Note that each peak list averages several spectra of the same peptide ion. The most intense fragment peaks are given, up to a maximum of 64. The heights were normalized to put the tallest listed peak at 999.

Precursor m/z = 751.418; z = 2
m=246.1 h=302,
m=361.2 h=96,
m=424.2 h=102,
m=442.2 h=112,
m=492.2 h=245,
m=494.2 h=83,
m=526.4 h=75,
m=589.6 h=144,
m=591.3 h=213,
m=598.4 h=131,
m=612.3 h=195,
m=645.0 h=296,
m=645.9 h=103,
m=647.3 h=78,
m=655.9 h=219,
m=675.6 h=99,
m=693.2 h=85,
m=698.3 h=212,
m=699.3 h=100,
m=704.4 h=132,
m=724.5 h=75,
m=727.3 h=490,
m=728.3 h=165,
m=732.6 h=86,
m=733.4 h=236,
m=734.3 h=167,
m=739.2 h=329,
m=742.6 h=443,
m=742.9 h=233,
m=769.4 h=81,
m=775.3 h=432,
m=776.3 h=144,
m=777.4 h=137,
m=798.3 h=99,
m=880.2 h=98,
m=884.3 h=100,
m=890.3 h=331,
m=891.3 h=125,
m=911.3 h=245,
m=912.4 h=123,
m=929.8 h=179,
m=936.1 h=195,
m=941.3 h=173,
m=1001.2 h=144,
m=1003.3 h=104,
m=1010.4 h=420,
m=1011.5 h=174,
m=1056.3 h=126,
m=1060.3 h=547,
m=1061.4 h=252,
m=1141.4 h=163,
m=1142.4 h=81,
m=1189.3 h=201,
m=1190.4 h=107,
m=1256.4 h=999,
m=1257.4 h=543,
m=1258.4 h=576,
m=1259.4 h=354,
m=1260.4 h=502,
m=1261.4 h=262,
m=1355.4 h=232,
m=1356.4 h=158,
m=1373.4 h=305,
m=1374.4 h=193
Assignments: 246.1 y2+, 361.2 y3+, 492.2 y4+, 591.3 y5+, 704.4 y6+, 775.3 y7+, 890.3 y8+, 1003.3 y9+, 1060.3 y10+, 1189.3 y11+, 1260.4 y12+, 1373.4 y13+, 442.2 b4+, 612.3 b6+, 727.3 b7+, 798.3 b8+, 911.3 b9+, 1010.4 b10+, 1141.4 b11+, 1256.4 b12+, 1355.4 b13+, 424.2 b4-H2O+, 742.6 parent-H2O++, 728.3 b7+ isotope, 776.3 y7+ isotope, 891.3 y8+ isotope, 912.4 b9+ isotope, 1011.5 b10+ isotope, 1061.4 y10+ isotope, 1142.4 b11+ isotope, 1190.4 y11+ isotope, 1257.4 b12+ isotope, 1261.4 y12+ isotope, 1356.4 b13+ isotope, 1374.4 y13+ isotope
Putative IDs:
- KLAEGLDALVMDVK (confident)
PTMs: none; Chemical formula: C66H116N16O21S; Matched intensity: 65%; Source protein: Thymidine phosphorylase (deoA, P07650); Location: 191-204; Residues the ladder does not order: none

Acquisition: The origin of the sample is Escherichia coli. Fragment ions were generated by CID. Fragment masses are of low resolution, good to about 0.5 m/z.